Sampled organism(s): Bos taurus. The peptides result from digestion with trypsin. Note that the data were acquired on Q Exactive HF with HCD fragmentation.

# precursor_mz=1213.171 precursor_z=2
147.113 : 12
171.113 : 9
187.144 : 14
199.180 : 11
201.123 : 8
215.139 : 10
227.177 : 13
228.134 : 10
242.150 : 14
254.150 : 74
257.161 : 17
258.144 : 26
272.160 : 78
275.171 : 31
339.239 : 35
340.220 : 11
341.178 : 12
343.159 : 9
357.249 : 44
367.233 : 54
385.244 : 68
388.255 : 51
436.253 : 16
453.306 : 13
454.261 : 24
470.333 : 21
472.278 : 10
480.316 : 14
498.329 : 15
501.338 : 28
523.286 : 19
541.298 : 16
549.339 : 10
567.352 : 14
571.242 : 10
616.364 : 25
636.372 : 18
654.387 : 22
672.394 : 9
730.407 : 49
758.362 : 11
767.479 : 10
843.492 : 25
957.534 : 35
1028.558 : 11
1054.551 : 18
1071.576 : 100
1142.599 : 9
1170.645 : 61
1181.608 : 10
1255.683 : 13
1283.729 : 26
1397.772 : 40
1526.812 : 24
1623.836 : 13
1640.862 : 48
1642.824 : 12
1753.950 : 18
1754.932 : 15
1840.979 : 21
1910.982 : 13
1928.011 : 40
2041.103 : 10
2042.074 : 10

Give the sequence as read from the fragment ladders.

Precursor m/z 1213.171 at 2+ works out to 2424.327 Da neutral mass.

From the C-terminus, the y series, with water plus one proton (19.018) as its origin:
y1 147.113: +128.095 = K
y2 275.171: +128.058 = Q
y3 388.255: +113.084 = L/I
y4 501.338: +113.083 = L/I
y5 616.364: +115.026 = D
y6 730.407: +114.043 = N
y7 843.492: +113.085 = L/I
y8 957.534: +114.042 = N
y9 1071.576: +114.042 = N
y10 1170.645: +99.069 = V
y11 1283.729: +113.084 = L/I
y12 1397.772: +114.043 = N
y13 1526.812: +129.040 = E
y14 1640.862: +114.050 = N
y15 1753.950: +113.088 = L/I
y16 1840.979: +87.029 = S
y17 1928.011: +87.032 = S
y18 2041.103: +113.092 = L/I
Taking the last y ion from MH+ leaves 384.23 = a gap, not read here

Stepping through the b ions from the N-terminus, beginning from a proton (1.007):
b2 171.113: +170.106 = possibly A + V, or G + L/I (order not shown)
b3 272.160: +101.047 = T
b4 385.244: +113.084 = L/I
b5 498.329: +113.085 = L/I
b7 672.394: +174.065 = maybe S + S
b? 1028.558: +356.164 = a gap, not read here
b? 1142.599: +114.041 = N
b? 1255.683: +113.084 = L/I

That gives <170.106>TLLSSLNENLVNNLNDLLQK; these steps do not settle the rest. L stands for leucine or isoleucine, which have the same mass.

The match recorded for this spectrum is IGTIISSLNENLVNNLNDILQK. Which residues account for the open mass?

170.106 = IG (calculated 170.106)
Total: 2424.322 Da calculated, 2424.327 Da from the precursor.

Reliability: very strong, 99%
Peak assignments: 147.113 (y1), 171.113 (b2), 187.144 (internal-TI-CO), 199.180 (internal-II-CO), 201.123 (internal-IS), 215.139 (internal-TI), 227.177 (internal-II), 228.134 (internal-LN), 242.150 (internal-LQ), 254.150 (b3-H2O), 257.161 (y2-H2O), 258.144 (y2-NH3), 272.160 (b3), 275.171 (y2), 343.159 (internal-LND), 357.249 (a4), 367.233 (b4-H2O), 385.244 (b4), 388.255 (y3), 470.333 (a5), 480.316 (b5-H2O), 498.329 (b5), 501.338 (y4), 567.352 (b6-H2O), 616.364 (y5), 654.387 (b7-H2O), 672.394 (b7), 730.407 (y6), 843.492 (y7), 957.534 (y8), 1028.558 (b10), 1054.551 (y9-NH3), 1071.576 (y9), 1142.599 (b11), 1170.645 (y10), 1255.683 (b12), 1283.729 (y11), 1397.772 (y12), 1526.812 (y13), 1623.836 (y14-NH3), 1640.862 (y14), 1753.950 (y15), 1840.979 (y16), 1910.982 (y17-NH3), 1928.011 (y17), 2041.103 (y18)